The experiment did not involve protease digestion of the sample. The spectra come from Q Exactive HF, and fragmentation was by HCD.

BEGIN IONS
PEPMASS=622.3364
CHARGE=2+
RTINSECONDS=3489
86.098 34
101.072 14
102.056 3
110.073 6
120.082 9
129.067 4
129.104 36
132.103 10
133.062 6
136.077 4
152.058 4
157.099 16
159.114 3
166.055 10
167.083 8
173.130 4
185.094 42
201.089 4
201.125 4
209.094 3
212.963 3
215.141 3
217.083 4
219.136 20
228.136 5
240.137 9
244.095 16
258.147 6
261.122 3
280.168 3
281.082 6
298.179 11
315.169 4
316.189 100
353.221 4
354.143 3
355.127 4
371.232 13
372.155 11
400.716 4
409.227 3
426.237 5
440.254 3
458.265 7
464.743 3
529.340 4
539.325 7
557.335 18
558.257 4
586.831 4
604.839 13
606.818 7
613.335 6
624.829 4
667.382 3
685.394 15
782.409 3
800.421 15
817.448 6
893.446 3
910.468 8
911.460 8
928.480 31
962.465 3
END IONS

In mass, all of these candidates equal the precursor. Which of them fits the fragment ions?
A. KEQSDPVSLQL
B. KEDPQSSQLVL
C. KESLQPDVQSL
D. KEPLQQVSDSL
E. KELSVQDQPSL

Option E. Matched b and y ions: 2 for A, 2 for B, 4 for C, 4 for D and 12 for E.

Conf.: 0.99
Ions assigned: 316.189 [y3+] | 185.094 [int(PS)] | 86.098 [imm L/I] | 928.480 [b8+] | 219.136 [y2+] | 557.335 [b5+] | 157.099 [int(PS-CO)] | 244.095 [int(QD)] | 800.421 [b7+] | 685.394 [b6+] | 101.072 [imm Q] | 371.232 [b3+] | 298.179 [y3-H2O+] | 372.155 [int(QDQ)] | 132.103 [y1+] | 240.137 [b2-H2O+] | 910.468 [b8-H2O+] | 167.083 [int(PS-H2O)] | 911.460 [b8-NH3+] | 458.265 [b4+] | 539.325 [b5-H2O+] | 258.147 [b2+] | 613.335 [precursor-H2O++] | 426.237 [y4-H2O+] | 228.136 [int(VQ)] | 201.125 [y2-H2O+] | 400.716 [b7++] | 529.340 [a5+] | 315.169 [int(SVQ)] | 353.221 [b3-H2O+] | 102.056 [imm E] | 667.382 [b6-H2O+] | 782.409 [b7-H2O+] | 440.254 [b4-H2O+] | 464.743 [b8++]